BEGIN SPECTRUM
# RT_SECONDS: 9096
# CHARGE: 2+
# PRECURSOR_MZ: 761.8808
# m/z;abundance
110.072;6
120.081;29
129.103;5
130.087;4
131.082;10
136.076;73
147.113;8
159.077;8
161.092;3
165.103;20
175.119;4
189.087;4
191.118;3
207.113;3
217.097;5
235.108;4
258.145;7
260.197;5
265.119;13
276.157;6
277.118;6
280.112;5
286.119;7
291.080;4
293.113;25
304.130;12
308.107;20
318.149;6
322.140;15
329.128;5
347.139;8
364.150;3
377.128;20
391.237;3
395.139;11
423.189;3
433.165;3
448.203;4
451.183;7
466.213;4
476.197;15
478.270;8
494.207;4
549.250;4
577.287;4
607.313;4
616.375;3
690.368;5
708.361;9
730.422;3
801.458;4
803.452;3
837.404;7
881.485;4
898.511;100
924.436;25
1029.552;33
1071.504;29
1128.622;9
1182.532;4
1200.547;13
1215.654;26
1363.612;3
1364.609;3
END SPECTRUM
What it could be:
- FC[Carbamidomethyl]SVMPANSGLALR - 0.99
Modifications: carbamidomethylation on C2; Theoretical neutral mass: 1521.7432 Da; Precursor error: +2.5 ppm; Protein: Zinc finger C3H1 domain-containing protein (ZFC3H1, O60293); Protein's organism: Homo sapiens; Order not shown by the fragments: F1-C2, S9-L13
Peak assignments:
898.511	y9
1029.552	y10
120.081	Imm-F
1215.654	y12
377.128	b3-H2O
308.107	b2
476.197	b4-H2O
395.139	b3
1128.622	y11
347.139	internal C[Carbamidomethyl]SV
258.145	internal SGL
318.149	internal SVM
329.128	internal C[Carbamidomethyl]SV-H2O
280.112	a2
175.119	y1
494.207	b4
466.213	a4
881.485	y9-NH3
801.458	y8
730.422	y7
616.375	y6

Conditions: The sample analysed here came from Homo sapiens. Recorded for this sample: strain: HEK293T; material: cells; method: Q Exactive, data-dependent MS/MS. The digest was prepared with trypsin. Ion dissociation was performed by HCD.